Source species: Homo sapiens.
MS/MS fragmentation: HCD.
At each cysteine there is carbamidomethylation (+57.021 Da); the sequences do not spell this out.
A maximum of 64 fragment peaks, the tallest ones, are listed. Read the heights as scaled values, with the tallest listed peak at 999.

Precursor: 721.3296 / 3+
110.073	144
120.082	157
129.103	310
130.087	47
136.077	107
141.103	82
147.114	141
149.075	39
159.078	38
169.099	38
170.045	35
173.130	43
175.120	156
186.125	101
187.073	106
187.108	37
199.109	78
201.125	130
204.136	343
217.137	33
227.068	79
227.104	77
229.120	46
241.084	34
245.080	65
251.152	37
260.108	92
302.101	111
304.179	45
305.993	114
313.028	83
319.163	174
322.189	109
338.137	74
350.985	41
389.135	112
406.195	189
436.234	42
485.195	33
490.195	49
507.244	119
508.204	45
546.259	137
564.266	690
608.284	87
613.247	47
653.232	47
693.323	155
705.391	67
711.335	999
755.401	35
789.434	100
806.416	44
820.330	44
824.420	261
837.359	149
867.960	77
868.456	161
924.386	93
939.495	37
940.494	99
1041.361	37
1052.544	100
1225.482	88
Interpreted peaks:
147.114 y_1
204.136 y_2
319.163 y_3
406.195 y_4
507.244 y_5
564.266 y_6
711.335 y_7
824.420 y_8
1052.544 y_10
322.189 b_3
436.234 b_4
608.284 b_6
837.359 b_9
924.386 b_10
1225.482 b_13
613.247 b_13++
129.103 y_1-H2O
130.087 y_1-NH3
186.125 y_2-H2O
187.108 y_2-NH3
546.259 y_6-H2O
693.323 y_7-H2O
806.416 y_8-H2O
304.179 b_3-H2O
820.330 b_9-NH3
159.078 internal-GT
187.073 internal-GE
201.125 internal-DL-CO
227.068 internal-ED-H2O
229.120 internal-DL
245.080 internal-ED
251.152 internal-LH
302.101 internal-GED
389.135 internal-DSGE
110.073 Imm-H
120.082 Imm-F
Potential peptides:
* ALHNGN[+0.9840]GGDSGEDLLFGTSDGK [fairly confident, 95%]
Modifications: deamidation on N6
Chemical formula: C89H136N26O37
Calculated mass: 2160.9560 Da
Error: +5.1 ppm
Share of listed intensity explained: 74%
Cleavages seen: 15 of 21
Protein: BBSome complex member BBS7 (BBS7, Q8IWZ6)
Residues: 194-215